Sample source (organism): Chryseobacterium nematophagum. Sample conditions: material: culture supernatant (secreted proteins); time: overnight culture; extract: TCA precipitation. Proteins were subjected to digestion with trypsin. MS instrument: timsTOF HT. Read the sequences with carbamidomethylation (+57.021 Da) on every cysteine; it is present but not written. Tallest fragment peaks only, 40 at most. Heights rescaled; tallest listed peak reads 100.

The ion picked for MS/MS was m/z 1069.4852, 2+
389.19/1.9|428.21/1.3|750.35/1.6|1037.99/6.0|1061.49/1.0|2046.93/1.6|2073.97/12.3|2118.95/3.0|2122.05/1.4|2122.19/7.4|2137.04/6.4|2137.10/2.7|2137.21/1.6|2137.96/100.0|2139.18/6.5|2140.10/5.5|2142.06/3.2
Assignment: M(ox)IQVFDGEKGYFDQ(deam)MGQK, probability 20%; else M(ox)IQVFDGEKGYFDQMGQ(deam)K, probability 20%; else M(ox)IQVFDGEKGYFDQMGQK via the M+1 peak, probability 10%
Matched peaks for the first candidate: 2137.96 p | 389.19 b3 | 750.35 b6